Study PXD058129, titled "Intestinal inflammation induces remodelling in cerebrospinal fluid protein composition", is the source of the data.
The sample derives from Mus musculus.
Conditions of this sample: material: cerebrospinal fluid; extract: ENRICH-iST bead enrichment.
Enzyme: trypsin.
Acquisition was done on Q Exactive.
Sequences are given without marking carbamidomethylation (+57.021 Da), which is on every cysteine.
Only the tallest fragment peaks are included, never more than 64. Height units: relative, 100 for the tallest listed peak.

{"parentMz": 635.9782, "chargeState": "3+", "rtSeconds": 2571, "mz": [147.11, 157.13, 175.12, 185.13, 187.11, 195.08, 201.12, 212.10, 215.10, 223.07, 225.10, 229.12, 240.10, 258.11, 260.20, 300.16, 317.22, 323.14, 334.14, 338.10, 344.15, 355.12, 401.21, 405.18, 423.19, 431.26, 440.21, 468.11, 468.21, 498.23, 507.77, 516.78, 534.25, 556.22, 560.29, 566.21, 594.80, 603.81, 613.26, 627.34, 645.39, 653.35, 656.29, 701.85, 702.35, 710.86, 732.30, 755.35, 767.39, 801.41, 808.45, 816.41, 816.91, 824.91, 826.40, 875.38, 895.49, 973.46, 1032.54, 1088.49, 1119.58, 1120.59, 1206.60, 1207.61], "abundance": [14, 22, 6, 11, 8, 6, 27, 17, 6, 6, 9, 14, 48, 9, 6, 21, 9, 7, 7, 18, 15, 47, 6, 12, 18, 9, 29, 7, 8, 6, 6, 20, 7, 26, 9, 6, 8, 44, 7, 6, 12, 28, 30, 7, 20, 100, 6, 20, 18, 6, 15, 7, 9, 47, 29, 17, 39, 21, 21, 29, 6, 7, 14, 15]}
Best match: EQDIDVSSHSYTINGLK
Confidence: confident
Modified residues: none | Chemical formula: C81H128N22O31 | Monoisotopic mass: 1904.9116 Da | Intensity explained: 62% | Protein's organism: Mus musculus
Annotated peaks: 710.86 [y(13)++], 240.10 [b(2)-H2O], 355.12 [b(3)-H2O], 824.91 [y(15)++], 603.81 [y(11)++], 895.49 [y(8)], 653.35 [y(12)++], 201.12 [internal DI-CO], 1032.54 [y(9)], 702.35 [y(13)-NH3++], 516.78 [y(9)++], 767.39 [y(14)++], 344.15 [internal DID], 808.45 [y(7)], 1207.61 [y(11) M+1], 147.11 [y(1)], 229.12 [internal DI], 1206.60 [y(11)], 645.39 [y(6)], 317.22 [y(3)], 816.91 [y(15)-NH3++ M+1], 431.26 [y(4)], 560.29 [y(10)++], 258.11 [b(2)], 225.10 [internal SH], 468.21 [b(4)-H2O], 187.11 [internal VS], 594.80 [y(11)-H2O++], 701.85 [y(13)-H2O++], 816.41 [y(15)-NH3++], 1120.59 [y(10) M+1], 1119.58 [y(10)], 260.20 [y(2)], 215.10 [internal DV], 507.77 [y(9)-H2O++]